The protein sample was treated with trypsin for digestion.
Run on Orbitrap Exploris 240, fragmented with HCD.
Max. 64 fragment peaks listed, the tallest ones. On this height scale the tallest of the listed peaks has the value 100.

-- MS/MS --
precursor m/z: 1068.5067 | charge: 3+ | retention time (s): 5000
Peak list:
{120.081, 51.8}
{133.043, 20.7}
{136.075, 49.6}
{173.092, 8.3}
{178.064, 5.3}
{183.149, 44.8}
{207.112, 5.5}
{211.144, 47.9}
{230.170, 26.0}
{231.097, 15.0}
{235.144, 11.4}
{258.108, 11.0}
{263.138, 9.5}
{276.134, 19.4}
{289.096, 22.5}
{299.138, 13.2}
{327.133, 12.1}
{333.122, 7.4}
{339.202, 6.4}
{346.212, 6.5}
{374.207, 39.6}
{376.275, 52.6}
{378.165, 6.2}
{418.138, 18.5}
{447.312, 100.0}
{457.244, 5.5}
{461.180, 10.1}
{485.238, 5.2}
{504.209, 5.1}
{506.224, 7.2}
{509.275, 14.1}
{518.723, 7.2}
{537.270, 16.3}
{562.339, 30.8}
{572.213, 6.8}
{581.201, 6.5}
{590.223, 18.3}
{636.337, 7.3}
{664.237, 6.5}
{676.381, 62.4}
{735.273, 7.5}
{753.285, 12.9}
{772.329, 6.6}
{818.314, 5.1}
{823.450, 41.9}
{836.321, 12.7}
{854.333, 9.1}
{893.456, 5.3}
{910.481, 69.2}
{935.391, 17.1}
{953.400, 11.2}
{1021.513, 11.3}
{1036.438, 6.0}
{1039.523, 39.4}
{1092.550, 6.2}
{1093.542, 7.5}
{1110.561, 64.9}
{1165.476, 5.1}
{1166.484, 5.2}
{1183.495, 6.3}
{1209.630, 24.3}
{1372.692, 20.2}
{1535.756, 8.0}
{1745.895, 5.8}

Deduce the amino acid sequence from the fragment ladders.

The 3+ precursor at m/z 1068.5067 corresponds to a neutral mass of 3202.498 Da.

Series: y; read from: C-terminus; start: water plus a proton (19.018):
y1 376.275: +357.257 = K(+229.16)
y2 447.312: +71.037 = A
y3 562.339: +115.027 = D
y4 676.381: +114.042 = N
y5 823.450: +147.069 = F
y6 910.481: +87.031 = S
y7 1039.523: +129.042 = E
y8 1110.561: +71.038 = A
y9 1209.630: +99.069 = V
y10 1372.692: +163.062 = Y
y11 1535.756: +163.064 = Y
y13 1745.895: +210.139 = a gap that could be L/I + P
From the final y ion to the full peptide (MH+): 1457.61 = residues left unassigned

b ions read from the N-terminal end; the starting point is a proton (1.007):
b2 173.092: +172.085 = a gap that could be A + T
b3 333.122: +160.030 = C(+57.02)
b4 461.180: +128.058 = Q
b5 590.223: +129.043 = E
b6 753.285: +163.062 = Y
b7 854.333: +101.048 = T
b8 953.400: +99.067 = V
b10 1183.495: +230.095 = a gap that could be E + T, or M + V

Given the precursor mass, the b ion at 1183.495 and the y ion at 1745.895 break bonds that are 275.12 apart: a gap that could be F + Q

Result: <172.085>C[Carbamidomethyl]QEYTV<230.095><275.12><210.139>YYVAESFNDAK[TMT6plex], incomplete where a mass is shown.

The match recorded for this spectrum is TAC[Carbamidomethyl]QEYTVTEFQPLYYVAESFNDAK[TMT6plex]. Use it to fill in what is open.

Gap 172.085 -> TA (172.085)
Gap 230.095 -> TE (230.090)
Gap 275.12 -> FQ (275.127)
Gap 210.139 -> PL (210.137)
The whole peptide comes to 3202.501 Da, against 3202.498 measured.

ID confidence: 99%
Peaks accounted for: 447.312 -> y2, 910.481 -> y6, 1110.561 -> y8, 676.381 -> y4, 376.275 -> y1, 120.081 -> imm F, 136.075 -> imm Y, 211.144 -> internal PL, 183.149 -> internal PL-28, 823.450 -> y5, 374.207 -> internal PLY, 1039.523 -> y7, 562.339 -> y3, 230.170 -> whole tag, 1209.630 -> y9, 289.096 -> internal C[Carbamidomethyl]Q, 133.043 -> imm C(cam), 1372.692 -> y10, 276.134 -> internal FQ, 418.138 -> internal C[Carbamidomethyl]QE, 590.223 -> b5, 935.391 -> b8-18, 537.270 -> internal PLYY, 231.097 -> internal TE, 299.138 -> internal YY-28, 753.285 -> b6, 836.321 -> b7-18, 327.133 -> internal YY, 235.144 -> internal YV-28, 1021.513 -> y7-18, 953.400 -> b8, 258.108 -> internal QE, 461.180 -> b4, 263.138 -> internal YV, 854.333 -> b7, 173.092 -> b2, 1535.756 -> y11, 1093.542 -> y8-17, 735.273 -> b6-18, 333.122 -> b3, 636.337 -> internal PLYYV, 506.224 -> internal TEFQ, 572.213 -> b5-18, 581.201 -> internal C[Carbamidomethyl]QEY, 339.202 -> internal QPL, 1183.495 -> b10, 378.165 -> internal TEF, 1092.550 -> y8-18, 1036.438 -> b9-18, 1745.895 -> y13, 893.456 -> y6-17, 1166.484 -> b10-18 M+1, 1165.476 -> b10-18